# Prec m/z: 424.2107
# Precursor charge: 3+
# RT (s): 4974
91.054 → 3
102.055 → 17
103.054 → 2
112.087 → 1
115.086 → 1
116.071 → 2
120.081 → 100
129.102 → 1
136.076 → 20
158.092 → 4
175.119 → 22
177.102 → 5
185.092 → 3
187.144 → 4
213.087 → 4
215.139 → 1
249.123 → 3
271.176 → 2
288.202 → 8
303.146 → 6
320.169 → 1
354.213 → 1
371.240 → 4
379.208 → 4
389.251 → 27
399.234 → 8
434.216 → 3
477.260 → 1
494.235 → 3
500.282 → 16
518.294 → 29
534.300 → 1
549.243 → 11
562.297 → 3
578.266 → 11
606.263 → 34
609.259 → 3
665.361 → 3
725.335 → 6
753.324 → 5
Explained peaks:
102.055,imm(E)
112.087,imm(R-NH3)
120.081,imm(F)
136.076,imm(Y)
158.092,y1-NH3
175.119,y1
187.144,int(TL-CO)
215.139,int(TL)
271.176,y2-NH3
288.202,y2
303.146,b2-NH3
320.169,b2
371.240,y3-H2O
389.251,y3
434.216,b4
500.282,y4-H2O
518.294,y4
549.243,b5
578.266,a6
606.263,b6
665.361,y5
725.335,a7
753.324,b7
Putative IDs:
1) YRGGN[+0.9840]GFETLR - high, 98%
Modified residues: deamidation on N5
Elemental formula: C55H83N17O18
Theoretical neutral mass: 1269.6102 Da
Precursor mass error: +0.1 ppm
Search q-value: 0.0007
Observed mass: 1269.610 Da
Residues the ladder does not order: Y1-R2

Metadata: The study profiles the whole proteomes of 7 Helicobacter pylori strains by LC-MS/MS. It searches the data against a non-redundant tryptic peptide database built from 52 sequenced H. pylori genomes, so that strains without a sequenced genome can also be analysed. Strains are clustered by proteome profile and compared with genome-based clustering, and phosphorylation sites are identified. Conditions of this sample: organism: Helicobacter pylori. Cleavage enzyme: trypsin.